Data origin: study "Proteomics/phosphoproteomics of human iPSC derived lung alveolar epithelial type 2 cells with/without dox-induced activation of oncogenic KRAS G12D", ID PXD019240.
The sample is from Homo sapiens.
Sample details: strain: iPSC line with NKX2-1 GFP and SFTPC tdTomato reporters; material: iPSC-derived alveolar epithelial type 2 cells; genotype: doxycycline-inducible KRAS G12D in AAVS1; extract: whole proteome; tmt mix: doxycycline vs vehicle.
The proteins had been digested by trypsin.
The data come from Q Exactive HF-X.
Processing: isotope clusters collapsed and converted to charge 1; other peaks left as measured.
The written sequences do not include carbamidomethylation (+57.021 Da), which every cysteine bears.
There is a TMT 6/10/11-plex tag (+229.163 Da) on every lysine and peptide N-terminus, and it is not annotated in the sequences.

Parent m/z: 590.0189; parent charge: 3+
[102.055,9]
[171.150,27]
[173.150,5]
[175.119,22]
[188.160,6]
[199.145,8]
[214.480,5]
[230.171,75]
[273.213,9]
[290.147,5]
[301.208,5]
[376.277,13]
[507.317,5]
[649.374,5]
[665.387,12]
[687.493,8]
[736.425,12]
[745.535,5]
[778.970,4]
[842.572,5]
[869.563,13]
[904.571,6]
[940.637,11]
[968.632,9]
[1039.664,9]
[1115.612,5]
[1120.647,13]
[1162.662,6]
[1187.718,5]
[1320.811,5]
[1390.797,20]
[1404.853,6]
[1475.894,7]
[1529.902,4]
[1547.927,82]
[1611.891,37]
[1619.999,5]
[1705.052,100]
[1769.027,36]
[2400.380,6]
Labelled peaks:
* 376.277 = y(1) +K
* 507.317 = y(2) +M
* 665.387 = y(4) +GT
* 736.425 = y(5) +A
* 1320.811 = y(8) +KQV
* 301.208 = b(1) +A
* 869.563 = b(4)-CH4SO
* 968.632 = b(5)-CH4SO
* 1039.664 = b(6)-CH4SO
* 273.213 = a(1)
* 230.171 = cleaved tag
Best hit: AM(+15.99)KQVAGTMK [probable, 90%]
Precursor error: -0.4 ppm
Intensity explained: 26%
Bond coverage: 6 of 9
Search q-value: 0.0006
Organism: Homo sapiens
Order not shown by the fragments: K3-V5, G7-T8